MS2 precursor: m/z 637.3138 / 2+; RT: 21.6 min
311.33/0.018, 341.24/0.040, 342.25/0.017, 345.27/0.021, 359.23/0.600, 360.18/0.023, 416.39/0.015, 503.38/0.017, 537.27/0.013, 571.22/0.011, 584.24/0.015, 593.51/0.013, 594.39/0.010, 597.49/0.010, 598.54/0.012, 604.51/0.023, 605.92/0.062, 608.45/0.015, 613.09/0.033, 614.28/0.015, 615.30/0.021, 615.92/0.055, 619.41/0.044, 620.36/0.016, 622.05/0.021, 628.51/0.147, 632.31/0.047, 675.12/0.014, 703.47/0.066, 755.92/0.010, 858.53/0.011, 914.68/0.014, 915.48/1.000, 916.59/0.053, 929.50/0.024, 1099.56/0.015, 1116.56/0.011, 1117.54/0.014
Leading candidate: (+229.16)-DASEAPDPSR
Chance of being right: 0.99
Modified residues: a TMT 6/10/11-plex tag on the N-terminus
Molecular formula: C49[13C]4H85N14[15N]O21
Theoretical neutral mass: 1272.6149 Da
Precursor mass error: -1.5 ppm
Bonds covered: 5 of 9
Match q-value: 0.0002
Protein match: Transcription elongation factor A protein 2 (TCEA2, Q15560)
Position in protein: 102-111
Measured neutral mass: 1272.613 Da
Stretches of unproven order: A2-E4, P6-D7, P8-S9
Interpreted peaks:
341.24 y3-H2O+
345.27 b1+
359.23 y3+
360.18 y3+ M+1
604.51 a4+
615.30 b4-NH3+
628.51 prec-H2O++
632.31 b4+
703.47 b5+
915.48 b7+
916.59 b7+ M+1
929.50 y9+
1099.56 b9+

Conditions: This one is from Homo sapiens. Proteolysis was carried out with trypsin. Fragmentation by CID; spectra measured on Orbitrap Fusion Lumos. Fragments were measured at unit resolution, so match them within 0.5 m/z.